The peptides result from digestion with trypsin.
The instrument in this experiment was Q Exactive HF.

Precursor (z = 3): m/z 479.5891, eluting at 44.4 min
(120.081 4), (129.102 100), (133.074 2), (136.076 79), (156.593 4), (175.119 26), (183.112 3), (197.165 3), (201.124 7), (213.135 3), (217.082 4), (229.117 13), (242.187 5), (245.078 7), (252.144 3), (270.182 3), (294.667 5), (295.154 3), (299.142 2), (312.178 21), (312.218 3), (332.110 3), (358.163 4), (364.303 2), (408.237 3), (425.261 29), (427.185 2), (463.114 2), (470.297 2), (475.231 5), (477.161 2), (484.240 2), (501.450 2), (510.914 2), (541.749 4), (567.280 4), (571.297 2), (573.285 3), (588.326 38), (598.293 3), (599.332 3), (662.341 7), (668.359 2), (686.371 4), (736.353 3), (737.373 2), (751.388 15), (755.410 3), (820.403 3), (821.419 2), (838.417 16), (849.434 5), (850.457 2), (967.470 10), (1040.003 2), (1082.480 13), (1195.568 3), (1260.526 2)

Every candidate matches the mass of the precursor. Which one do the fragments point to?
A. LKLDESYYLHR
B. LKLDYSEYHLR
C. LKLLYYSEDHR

Chosen: A (LKLDESYYLHR).

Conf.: 99%
Assigned peaks: 175.119 is y1; 312.178 is y2; 156.593 is y2^2; 425.261 is y3; 213.135 is y3^2; 588.326 is y4; 294.667 is y4^2; 751.388 is y5; 838.417 is y6; 967.470 is y7; 484.240 is y7^2; 1082.480 is y8; 541.749 is y8^2; 1195.568 is y9; 598.293 is y9^2; 662.341 is y10^2; 242.187 is b2; 470.297 is b4; 599.332 is b5; 686.371 is b6; 849.434 is b7; 295.154 is y2-NH3; 408.237 is y3-NH3; 571.297 is y4-NH3; 820.403 is y6-H2O; 475.231 is y7-H2O^2; 668.359 is b6-H2O; 201.124 is internal LD-CO; 217.082 is internal ES; 229.117 is internal LD; 245.078 is internal DE; 332.110 is internal DES; 358.163 is internal LDE; 136.076 is imm Y